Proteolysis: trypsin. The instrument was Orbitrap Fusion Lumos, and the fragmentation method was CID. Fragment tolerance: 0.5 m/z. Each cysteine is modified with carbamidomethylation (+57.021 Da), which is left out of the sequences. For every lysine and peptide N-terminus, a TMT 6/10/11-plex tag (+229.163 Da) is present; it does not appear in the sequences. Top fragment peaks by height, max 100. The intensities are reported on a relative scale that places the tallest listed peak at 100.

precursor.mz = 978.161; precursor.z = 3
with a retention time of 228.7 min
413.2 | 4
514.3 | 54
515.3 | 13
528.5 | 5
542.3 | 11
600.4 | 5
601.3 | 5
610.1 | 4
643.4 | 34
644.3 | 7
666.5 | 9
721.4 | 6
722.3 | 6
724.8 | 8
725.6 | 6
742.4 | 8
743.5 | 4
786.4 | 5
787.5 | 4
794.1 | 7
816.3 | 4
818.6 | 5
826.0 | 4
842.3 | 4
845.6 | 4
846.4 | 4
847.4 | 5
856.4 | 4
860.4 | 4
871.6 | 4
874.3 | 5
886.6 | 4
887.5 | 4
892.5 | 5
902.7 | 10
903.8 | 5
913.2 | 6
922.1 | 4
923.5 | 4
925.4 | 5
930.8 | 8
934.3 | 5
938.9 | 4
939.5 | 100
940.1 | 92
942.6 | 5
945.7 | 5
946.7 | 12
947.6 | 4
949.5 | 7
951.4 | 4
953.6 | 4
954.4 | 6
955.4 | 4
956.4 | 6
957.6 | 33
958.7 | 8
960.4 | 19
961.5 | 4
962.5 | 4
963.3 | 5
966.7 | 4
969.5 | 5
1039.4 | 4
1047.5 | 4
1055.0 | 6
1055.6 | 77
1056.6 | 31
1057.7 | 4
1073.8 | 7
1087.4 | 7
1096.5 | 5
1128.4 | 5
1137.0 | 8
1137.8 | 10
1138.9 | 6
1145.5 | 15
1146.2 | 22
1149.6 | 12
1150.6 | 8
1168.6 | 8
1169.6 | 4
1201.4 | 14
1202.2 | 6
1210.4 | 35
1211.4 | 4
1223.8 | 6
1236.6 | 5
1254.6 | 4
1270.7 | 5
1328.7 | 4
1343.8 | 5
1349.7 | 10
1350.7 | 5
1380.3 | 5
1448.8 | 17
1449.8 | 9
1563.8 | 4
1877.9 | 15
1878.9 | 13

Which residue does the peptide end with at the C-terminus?
Arginine, i.e. R.

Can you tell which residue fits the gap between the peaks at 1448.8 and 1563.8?
The gap is 115.0, which matches aspartate (D), residue mass 115.0.

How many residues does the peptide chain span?
The peptide is 25 residues long.

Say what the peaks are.
* 514.3 = y4
* 643.4 = y5
* 644.3 = y5 isotope
* 724.8 = b12++
* 742.4 = y6
* 743.5 = y6 isotope
* 826.0 = b14++
* 871.6 = y7
* 892.5 = y16++
* 930.8 = b16-H2O++
* 939.5 = b16++
* 949.5 = b7
* 1055.6 = y9
* 1056.6 = y9 isotope
* 1145.5 = b20++
* 1149.6 = b9
* 1168.6 = y10
* 1169.6 = y10 isotope
* 1201.4 = b21-H2O++ or y22-NH3++
* 1210.4 = b21++
* 1236.6 = b10
* 1349.7 = b11
* 1350.7 = b11 isotope
* 1448.8 = b12
* 1449.8 = b12 isotope
* 1563.8 = b13
* 1877.9 = b16
* 1878.9 = b16 isotope

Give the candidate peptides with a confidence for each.
TPSGDDFSLSLVDSNLPSEVEPELR (0.99)